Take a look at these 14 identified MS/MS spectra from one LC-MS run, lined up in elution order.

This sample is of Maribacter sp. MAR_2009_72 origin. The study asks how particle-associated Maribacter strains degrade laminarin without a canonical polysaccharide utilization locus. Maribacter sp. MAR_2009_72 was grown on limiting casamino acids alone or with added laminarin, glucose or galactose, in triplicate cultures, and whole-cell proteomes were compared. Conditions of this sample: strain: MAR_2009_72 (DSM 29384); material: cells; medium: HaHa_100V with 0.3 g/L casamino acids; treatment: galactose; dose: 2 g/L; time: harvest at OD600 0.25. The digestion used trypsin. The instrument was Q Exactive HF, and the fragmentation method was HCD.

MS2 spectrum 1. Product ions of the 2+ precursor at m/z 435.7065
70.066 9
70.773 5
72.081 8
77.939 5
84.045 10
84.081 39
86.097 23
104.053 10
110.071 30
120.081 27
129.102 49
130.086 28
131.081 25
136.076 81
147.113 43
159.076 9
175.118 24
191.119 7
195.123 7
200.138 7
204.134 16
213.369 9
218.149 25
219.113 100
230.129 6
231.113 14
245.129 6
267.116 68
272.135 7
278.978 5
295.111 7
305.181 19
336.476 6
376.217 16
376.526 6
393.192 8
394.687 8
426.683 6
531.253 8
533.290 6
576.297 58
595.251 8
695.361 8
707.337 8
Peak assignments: 147.113 -> y1; 204.134 -> y2; 305.181 -> y3; 376.217 -> y4; 576.297 -> y6; 707.337 -> y7; 295.111 -> b2; 129.102 -> y1-H2O; 130.086 -> y1-NH3; 267.116 -> a2; 131.081 -> int. TG-CO; 159.076 -> int. TG; 84.045 -> imm E-H2O; 84.081 -> imm K-NH3; 104.053 -> imm M; 136.076 -> imm Y
Candidate: YMAEATGK - firm
PTMs: none | Elemental formula: C37H59N9O13S | Precursor error: +3.6 ppm | From protein: Peptidase E (CJ263_17230, A0A223VA12)

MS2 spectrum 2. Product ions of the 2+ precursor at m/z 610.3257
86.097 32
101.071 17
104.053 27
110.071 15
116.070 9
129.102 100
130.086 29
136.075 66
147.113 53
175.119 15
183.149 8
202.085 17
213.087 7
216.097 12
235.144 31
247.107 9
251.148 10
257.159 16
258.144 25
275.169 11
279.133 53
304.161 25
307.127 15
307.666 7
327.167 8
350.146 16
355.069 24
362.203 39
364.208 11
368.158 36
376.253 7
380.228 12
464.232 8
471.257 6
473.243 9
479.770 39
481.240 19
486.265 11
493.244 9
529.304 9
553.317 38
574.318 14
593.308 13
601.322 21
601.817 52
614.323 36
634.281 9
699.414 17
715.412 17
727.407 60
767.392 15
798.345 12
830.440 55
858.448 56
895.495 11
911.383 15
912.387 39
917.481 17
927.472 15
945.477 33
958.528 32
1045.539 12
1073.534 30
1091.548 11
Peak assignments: 147.113 -> y1; 275.169 -> y2; 362.203 -> y3; 493.244 -> y4; 486.265 -> b4; 614.323 -> b5; 307.666 -> b5++; 727.407 -> b6; 364.208 -> b6++; 858.448 -> b7; 945.477 -> b8; 473.243 -> b8++; 1073.534 -> b9; 129.102 -> y1-H2O; 130.086 -> y1-NH3; 257.159 -> y2-H2O; 258.144 -> y2-NH3; 1045.539 -> y9-H2O; 927.472 -> b8-H2O; 464.232 -> b8-H2O++; 699.414 -> a6; 917.481 -> a8; 601.322 -> precursor-H2O++; 601.817 -> precursor-NH3++; 86.097 -> imm L/I; 101.071 -> imm Q; 104.053 -> imm M
Candidate: RLSEQLMSQK - firm
PTMs: none | Elemental formula: C50H90N16O17S | Precursor error: -1.8 ppm

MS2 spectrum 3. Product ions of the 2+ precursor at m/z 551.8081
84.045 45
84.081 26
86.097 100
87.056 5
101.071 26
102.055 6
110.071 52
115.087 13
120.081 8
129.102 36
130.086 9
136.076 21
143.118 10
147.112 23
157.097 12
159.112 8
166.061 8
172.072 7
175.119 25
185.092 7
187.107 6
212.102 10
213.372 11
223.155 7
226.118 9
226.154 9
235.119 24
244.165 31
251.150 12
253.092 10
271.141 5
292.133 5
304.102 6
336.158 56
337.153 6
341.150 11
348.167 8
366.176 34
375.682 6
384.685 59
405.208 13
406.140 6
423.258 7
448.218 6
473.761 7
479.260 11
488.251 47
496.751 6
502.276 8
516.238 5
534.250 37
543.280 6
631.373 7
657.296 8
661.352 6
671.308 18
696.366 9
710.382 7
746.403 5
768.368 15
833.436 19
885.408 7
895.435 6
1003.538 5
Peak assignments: 147.112 -> y1; 631.373 -> y6; 746.403 -> y7; 833.436 -> y8; 473.761 -> y9++; 1003.538 -> y10; 502.276 -> y10++; 157.097 -> b2; 130.086 -> y1-NH3; 129.102 -> a2; 84.081 -> imm K-NH3; 86.097 -> imm L/I
Candidate: VGLSDGDIAKK - firm
PTMs: none | Elemental formula: C47H83N13O17 | Precursor error: -1.2 ppm

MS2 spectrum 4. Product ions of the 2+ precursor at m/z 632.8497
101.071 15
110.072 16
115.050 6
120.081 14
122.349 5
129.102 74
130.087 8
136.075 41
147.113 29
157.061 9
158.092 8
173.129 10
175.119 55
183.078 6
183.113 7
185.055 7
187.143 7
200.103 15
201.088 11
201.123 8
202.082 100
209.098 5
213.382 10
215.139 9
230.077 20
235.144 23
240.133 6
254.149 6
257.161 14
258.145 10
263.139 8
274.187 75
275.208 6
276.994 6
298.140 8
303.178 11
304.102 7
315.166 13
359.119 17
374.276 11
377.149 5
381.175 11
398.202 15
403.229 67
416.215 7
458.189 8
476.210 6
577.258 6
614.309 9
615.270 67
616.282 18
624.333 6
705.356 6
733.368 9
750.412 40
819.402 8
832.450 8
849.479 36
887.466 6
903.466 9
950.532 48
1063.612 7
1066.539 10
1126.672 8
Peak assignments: 147.113 -> y1; 275.208 -> y2; 374.276 -> y3; 750.412 -> y6; 849.479 -> y7; 950.532 -> y8; 1063.612 -> y9; 202.082 -> b2; 315.166 -> b3; 416.215 -> b4; 129.102 -> y1-H2O; 130.087 -> y1-NH3; 832.450 -> y7-NH3; 185.055 -> b2-NH3; 298.140 -> b3-NH3; 398.202 -> b4-H2O; 624.333 -> precursor-NH3++; 476.210 -> int. VFND; 120.081 -> imm F
Candidate: SNLTVFNDVKK - firm
PTMs: none | Elemental formula: C56H93N15O18 | Precursor error: +2.0 ppm

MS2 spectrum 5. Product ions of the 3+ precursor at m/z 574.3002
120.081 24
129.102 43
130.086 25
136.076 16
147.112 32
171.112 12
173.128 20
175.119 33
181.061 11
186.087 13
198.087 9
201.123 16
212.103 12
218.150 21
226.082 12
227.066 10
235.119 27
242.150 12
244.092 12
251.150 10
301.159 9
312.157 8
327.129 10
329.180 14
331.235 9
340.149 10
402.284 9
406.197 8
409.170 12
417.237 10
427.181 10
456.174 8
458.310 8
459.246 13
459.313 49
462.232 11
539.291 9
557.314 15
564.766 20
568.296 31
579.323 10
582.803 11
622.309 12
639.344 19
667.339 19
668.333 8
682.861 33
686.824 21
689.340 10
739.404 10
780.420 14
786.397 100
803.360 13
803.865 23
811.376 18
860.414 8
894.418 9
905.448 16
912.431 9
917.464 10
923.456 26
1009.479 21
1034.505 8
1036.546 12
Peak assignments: 147.112 -> y1; 218.150 -> y2; 331.235 -> y3; 689.340 -> y6; 786.397 -> y7; 923.456 -> y8; 462.232 -> y8++; 1036.546 -> y9; 582.803 -> y10++; 639.344 -> y11++; 682.861 -> y12++; 739.404 -> y13++; 244.092 -> b2; 129.102 -> y1-H2O; 130.086 -> y1-NH3; 201.123 -> y2-NH3; 905.448 -> y8-H2O; 226.082 -> b2-H2O; 227.066 -> b2-NH3; 340.149 -> b3-NH3; 427.181 -> b4-NH3; 667.339 -> b6-H2O; 780.420 -> b7-H2O; 459.246 -> b8-H2O++; 622.309 -> b11-H2O++; 686.824 -> b12-H2O++; 329.180 -> a3; 568.296 -> precursor-H2O+++; 212.103 -> int. PN; 235.119 -> int. HP; 242.150 -> int. IQ; 251.150 -> int. LH; 327.129 -> int. PND; 456.174 -> int. PNDE
Candidate: QDLSIQLHPNDELAK - firm
PTMs: none | Elemental formula: C74H121N21O26 | Precursor error: -0.2 ppm

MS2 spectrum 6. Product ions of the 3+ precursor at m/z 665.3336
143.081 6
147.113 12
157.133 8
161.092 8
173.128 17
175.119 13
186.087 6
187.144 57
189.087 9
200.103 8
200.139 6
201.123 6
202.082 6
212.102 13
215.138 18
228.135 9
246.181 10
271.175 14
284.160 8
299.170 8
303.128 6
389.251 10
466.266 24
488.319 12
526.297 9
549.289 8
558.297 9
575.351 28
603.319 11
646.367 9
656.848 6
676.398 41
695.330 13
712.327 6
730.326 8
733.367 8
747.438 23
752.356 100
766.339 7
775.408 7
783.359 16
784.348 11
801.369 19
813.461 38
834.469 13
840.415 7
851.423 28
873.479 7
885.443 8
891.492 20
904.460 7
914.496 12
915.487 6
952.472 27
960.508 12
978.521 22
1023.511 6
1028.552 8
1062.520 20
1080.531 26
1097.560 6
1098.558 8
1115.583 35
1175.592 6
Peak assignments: 147.113 -> y1; 246.181 -> y2; 466.266 -> y4; 695.330 -> y6; 752.356 -> y7; 851.423 -> y8; 952.472 -> y9; 1023.511 -> y10; 1080.531 -> y11; 189.087 -> b2; 801.369 -> b9; 1062.520 -> y11-H2O; 1175.592 -> y12-H2O; 284.160 -> b3-H2O; 712.327 -> b8-H2O; 783.359 -> b9-H2O; 784.348 -> b9-NH3; 161.092 -> a2; 186.087 -> int. GGA
Candidate: TSLNAEGGAIGATVGNDGYVK - firm
PTMs: none | Elemental formula: C84H136N24O32 | Precursor error: +1.9 ppm
Probable co-eluting peptide: AAGVNITSGGGMSGSATSVTIR (3+), giving 143.081 -> b2; 175.119 -> y1; 200.103 -> b3; 299.170 -> b4; 389.251 -> y3; 488.319 -> y4; 526.297 -> b6; 575.351 -> y5; 676.398 -> y6; 747.438 -> y7; 834.469 -> y8; 885.443 -> b11; 891.492 -> y9; 978.521 -> y10

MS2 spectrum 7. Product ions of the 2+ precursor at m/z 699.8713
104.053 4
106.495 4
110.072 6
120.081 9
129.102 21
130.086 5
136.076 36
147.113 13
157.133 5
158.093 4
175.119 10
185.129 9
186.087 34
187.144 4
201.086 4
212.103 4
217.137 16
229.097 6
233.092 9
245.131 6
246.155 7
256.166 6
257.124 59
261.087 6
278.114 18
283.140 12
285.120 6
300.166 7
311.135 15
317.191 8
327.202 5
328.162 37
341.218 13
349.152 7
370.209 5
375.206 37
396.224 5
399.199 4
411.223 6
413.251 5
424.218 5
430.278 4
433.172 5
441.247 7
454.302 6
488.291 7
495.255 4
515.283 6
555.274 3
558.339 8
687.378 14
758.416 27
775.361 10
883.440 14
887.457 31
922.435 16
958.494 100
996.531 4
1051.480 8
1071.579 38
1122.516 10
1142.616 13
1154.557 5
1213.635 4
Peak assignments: 175.119 -> y1; 246.155 -> y2; 317.191 -> y3; 430.278 -> y4; 558.339 -> y5; 687.378 -> y6; 758.416 -> y7; 887.457 -> y8; 958.494 -> y9; 1071.579 -> y10; 1142.616 -> y11; 186.087 -> b2; 257.124 -> b3; 328.162 -> b4; 441.247 -> b5; 300.166 -> y3-NH3; 413.251 -> y4-NH3; 311.135 -> b4-NH3; 424.218 -> b5-NH3; 495.255 -> b6-NH3; 158.093 -> a2; 157.133 -> int. AI-CO; 185.129 -> int. AI; 201.086 -> int. AE; 256.166 -> int. AAI; 327.202 -> int. AAIA; 370.209 -> int. NAAI
Candidate: ANAAIAEAEQLAAR - firm
PTMs: none | Elemental formula: C58H99N19O21 | Precursor error: +1.3 ppm

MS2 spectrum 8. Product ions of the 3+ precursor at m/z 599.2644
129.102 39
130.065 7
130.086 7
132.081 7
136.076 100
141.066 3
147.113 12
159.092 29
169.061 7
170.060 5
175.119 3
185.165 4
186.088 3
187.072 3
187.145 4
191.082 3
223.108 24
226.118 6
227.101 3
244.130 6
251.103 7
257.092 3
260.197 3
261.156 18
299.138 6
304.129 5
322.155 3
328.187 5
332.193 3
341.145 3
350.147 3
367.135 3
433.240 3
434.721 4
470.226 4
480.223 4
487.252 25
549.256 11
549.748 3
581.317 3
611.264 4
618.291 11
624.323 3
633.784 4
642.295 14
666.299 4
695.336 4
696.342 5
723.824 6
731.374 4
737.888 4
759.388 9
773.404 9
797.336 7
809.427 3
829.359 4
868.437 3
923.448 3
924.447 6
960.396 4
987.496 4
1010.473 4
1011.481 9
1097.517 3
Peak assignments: 147.113 -> y1; 261.156 -> y2; 487.252 -> y4; 244.130 -> y4++; 618.291 -> y5; 731.374 -> y6; 868.437 -> y7; 434.721 -> y7++; 549.256 -> y9++; 642.295 -> y10++; 723.824 -> y11++; 187.072 -> b2; 129.102 -> y1-H2O; 130.086 -> y1-NH3; 470.226 -> y4-NH3; 633.784 -> y10-NH3++; 169.061 -> b2-H2O; 227.101 -> int. PE; 341.145 -> int. PEN; 367.135 -> int. NDH; 480.223 -> int. NDHI; 136.076 -> imm Y; 159.092 -> imm W
Candidate: EGYYWNDHIMPENK - firm
PTMs: none | Elemental formula: C81H110N20O25S | Precursor error: +2.3 ppm

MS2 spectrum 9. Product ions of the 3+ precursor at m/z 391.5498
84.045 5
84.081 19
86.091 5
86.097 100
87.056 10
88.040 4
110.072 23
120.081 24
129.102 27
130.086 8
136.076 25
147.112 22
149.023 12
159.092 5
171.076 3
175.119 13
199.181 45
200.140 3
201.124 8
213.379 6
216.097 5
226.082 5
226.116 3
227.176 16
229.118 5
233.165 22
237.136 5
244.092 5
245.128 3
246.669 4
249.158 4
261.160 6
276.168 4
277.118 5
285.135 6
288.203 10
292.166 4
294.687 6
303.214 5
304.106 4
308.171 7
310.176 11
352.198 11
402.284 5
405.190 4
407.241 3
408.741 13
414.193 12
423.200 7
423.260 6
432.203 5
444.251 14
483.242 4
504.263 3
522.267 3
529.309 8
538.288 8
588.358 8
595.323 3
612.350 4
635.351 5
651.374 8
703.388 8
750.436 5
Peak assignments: 175.119 -> y1; 303.214 -> y2; 402.284 -> y3; 588.358 -> y4; 294.687 -> y4++; 703.388 -> y5; 352.198 -> y5++; 408.741 -> y6++; 244.092 -> b2; 226.082 -> b2-H2O; 87.056 -> a1; 216.097 -> a2; 84.045 -> imm E-H2O; 84.081 -> imm K-NH3; 86.097 -> imm L/I; 88.040 -> imm D; 159.092 -> imm W
Candidate: NEILDWVKR - good
PTMs: none | Elemental formula: C53H85N15O15 | Precursor error: -6.3 ppm

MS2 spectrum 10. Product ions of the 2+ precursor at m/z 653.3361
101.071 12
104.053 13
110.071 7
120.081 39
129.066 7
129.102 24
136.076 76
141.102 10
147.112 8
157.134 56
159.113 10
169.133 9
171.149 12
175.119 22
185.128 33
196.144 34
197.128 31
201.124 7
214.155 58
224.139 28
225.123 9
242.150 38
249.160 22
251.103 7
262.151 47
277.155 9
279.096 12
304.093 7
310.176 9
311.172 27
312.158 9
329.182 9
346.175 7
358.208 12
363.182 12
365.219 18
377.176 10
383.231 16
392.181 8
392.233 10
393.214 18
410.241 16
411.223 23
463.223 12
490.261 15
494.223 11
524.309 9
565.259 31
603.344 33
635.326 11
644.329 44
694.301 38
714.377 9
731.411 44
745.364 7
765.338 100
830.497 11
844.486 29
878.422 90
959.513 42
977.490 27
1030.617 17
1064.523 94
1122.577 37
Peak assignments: 175.119 -> y1; 363.182 -> y3; 494.223 -> y4; 565.259 -> y5; 694.301 -> y6; 765.338 -> y7; 878.422 -> y8; 977.490 -> y9; 1064.523 -> y10; 242.150 -> b2; 329.182 -> b3; 224.139 -> b2-H2O; 225.123 -> b2-NH3; 311.172 -> b3-H2O; 312.158 -> b3-NH3; 410.241 -> b4-H2O; 411.223 -> b4-NH3; 524.309 -> b5-NH3; 101.071 -> a1; 214.155 -> a2; 644.329 -> precursor-H2O++; 201.124 -> int. LS; 104.053 -> imm M
Candidate: QLSVLAEAMGMR - firm
PTMs: none | Elemental formula: C54H96N16O17S2 | Precursor error: -0.3 ppm
Probable co-eluting peptide: ALYDLQLIDSR (2+), giving 185.128 -> b2; 262.151 -> y2; 377.176 -> y3; 490.261 -> y4; 603.344 -> y5; 844.486 -> y7; 959.513 -> y8; 1122.577 -> y9

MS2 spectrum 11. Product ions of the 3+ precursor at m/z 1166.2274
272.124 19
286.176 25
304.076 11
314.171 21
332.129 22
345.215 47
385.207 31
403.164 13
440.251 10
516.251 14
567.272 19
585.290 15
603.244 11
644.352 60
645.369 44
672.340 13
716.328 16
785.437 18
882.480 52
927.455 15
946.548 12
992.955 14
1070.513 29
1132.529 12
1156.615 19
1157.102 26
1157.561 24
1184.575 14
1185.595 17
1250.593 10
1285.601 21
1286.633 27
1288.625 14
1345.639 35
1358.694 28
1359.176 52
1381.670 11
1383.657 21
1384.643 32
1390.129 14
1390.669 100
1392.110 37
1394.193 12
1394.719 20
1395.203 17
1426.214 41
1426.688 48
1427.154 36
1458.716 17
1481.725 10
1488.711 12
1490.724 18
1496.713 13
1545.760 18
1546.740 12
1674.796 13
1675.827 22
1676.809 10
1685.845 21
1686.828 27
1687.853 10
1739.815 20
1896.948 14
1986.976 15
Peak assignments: 672.340 -> y6; 785.437 -> y7; 882.480 -> y8; 1185.595 -> y11; 1286.633 -> y12; 1488.711 -> y14; 1739.815 -> y17; 1070.513 -> y21++; 1184.575 -> y23++; 1285.601 -> y25++; 1390.669 -> y27++; 1490.724 -> y29++; 314.171 -> b3; 385.207 -> b4; 516.251 -> b5; 716.328 -> b7; 1383.657 -> y13-H2O; 1384.643 -> y13-NH3; 1381.670 -> y27-H2O++; 1458.716 -> y29-CH4SO++; 1481.725 -> y29-H2O++; 286.176 -> a3; 272.124 -> int. AEA; 332.129 -> int. EAM; 403.164 -> int. AEAM
Candidate: LAEAMEAPISDIDGMVIGGHSDTGM[Oxidation]VPLTSHATR via the M+1 peak - good
PTMs: oxidation on M25 | Elemental formula: C146H239N41O52S3

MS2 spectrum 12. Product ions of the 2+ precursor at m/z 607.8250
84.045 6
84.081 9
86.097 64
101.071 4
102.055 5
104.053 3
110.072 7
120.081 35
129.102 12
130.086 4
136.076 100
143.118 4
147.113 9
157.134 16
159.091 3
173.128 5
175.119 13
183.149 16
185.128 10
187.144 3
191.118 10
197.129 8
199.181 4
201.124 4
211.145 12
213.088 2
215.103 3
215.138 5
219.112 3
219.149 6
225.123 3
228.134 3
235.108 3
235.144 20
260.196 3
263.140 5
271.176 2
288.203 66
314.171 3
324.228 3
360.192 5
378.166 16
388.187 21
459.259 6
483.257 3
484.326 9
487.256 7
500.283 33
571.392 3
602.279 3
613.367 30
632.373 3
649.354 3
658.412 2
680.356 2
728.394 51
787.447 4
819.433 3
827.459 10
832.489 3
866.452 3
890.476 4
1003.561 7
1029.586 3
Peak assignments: 175.119 -> y1; 288.203 -> y2; 500.283 -> y4; 613.367 -> y5; 728.394 -> y6; 827.459 -> y7; 225.123 -> b2; 388.187 -> b3; 487.256 -> b4; 602.279 -> b5; 271.176 -> y2-NH3; 483.257 -> y4-NH3; 84.045 -> a1; 197.129 -> a2; 360.192 -> a3; 459.259 -> a4; 183.149 -> int. LP-CO; 211.145 -> int. LP; 213.088 -> int. PD; 215.103 -> int. VD; 235.144 -> int. YV-CO; 263.140 -> int. YV; 378.166 -> int. YVD; 86.097 -> imm L/I; 101.071 -> imm Q; 136.076 -> imm Y
Candidate: [Gln->pyro-Glu]-QIYVDLPDIR - firm
PTMs: cyclisation to pyroglutamate on the N-terminus | Elemental formula: C56H87N13O17 | Precursor error: +1.0 ppm

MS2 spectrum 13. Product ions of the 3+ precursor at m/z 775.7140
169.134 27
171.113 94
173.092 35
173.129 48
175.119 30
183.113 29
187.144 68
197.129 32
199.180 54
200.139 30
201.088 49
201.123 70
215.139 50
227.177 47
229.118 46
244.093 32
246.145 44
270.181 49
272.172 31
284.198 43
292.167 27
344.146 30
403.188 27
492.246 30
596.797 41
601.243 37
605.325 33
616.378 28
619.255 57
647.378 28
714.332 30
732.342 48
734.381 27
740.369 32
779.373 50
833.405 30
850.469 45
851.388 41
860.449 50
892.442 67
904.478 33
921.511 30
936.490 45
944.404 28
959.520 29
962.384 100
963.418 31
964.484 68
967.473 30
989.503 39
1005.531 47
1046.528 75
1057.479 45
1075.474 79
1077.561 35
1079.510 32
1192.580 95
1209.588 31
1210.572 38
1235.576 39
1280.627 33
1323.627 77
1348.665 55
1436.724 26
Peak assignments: 246.145 -> y3; 616.378 -> y6; 850.469 -> y8; 201.123 -> b2; 403.188 -> b4; 619.255 -> b6; 732.342 -> b7; 962.384 -> b9; 1075.474 -> b10; 183.113 -> b2-H2O; 601.243 -> b6-H2O; 714.332 -> b7-H2O; 1057.479 -> b10-H2O; 173.129 -> a2; 284.198 -> int. IIG; 344.146 -> int. IDD; 492.246 -> int. EAYK
Candidate: LSDSSEIDDLLSAEAYKEIIGG - good
PTMs: none | Elemental formula: C100H161N23O40 | Precursor error: -3.0 ppm

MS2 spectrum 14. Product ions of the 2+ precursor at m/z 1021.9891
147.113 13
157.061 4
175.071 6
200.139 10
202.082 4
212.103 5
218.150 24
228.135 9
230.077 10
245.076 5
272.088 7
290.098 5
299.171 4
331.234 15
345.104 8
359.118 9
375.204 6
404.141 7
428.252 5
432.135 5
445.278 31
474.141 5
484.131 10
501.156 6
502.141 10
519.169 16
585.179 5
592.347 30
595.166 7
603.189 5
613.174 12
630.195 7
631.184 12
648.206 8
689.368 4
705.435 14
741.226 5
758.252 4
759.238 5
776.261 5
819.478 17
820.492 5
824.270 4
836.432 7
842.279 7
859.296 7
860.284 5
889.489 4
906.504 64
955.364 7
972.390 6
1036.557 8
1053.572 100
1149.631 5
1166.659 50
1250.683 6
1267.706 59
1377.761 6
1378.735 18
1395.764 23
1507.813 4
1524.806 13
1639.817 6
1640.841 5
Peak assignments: 147.113 -> y1; 218.150 -> y2; 331.234 -> y3; 445.278 -> y4; 592.347 -> y5; 705.435 -> y6; 819.478 -> y7; 906.504 -> y8; 1053.572 -> y9; 1166.659 -> y10; 1267.706 -> y11; 1395.764 -> y12; 1524.806 -> y13; 175.071 -> b2; 290.098 -> b3; 404.141 -> b4; 519.169 -> b5; 648.206 -> b6; 200.139 -> y2-H2O; 428.252 -> y4-NH3; 1149.631 -> y10-NH3; 1250.683 -> y11-NH3; 1377.761 -> y12-H2O; 1378.735 -> y12-NH3; 157.061 -> b2-H2O; 272.088 -> b3-H2O; 501.156 -> b5-H2O; 502.141 -> b5-NH3; 630.195 -> b6-H2O; 631.184 -> b6-NH3; 758.252 -> b7-H2O; 759.238 -> b7-NH3; 860.284 -> b8-NH3; 972.390 -> b9-H2O; 202.082 -> int. SN; 228.135 -> int. NL; 230.077 -> int. DN; 245.076 -> int. DE; 299.171 -> int. NLA; 345.104 -> int. DND; 359.118 -> int. NDE; 375.204 -> int. NLF; 432.135 -> int. SDND
Candidate: SSDNDEQTLFSNLFNLAK - firm
PTMs: none | Elemental formula: C88H135N23O33 | Precursor error: +2.1 ppm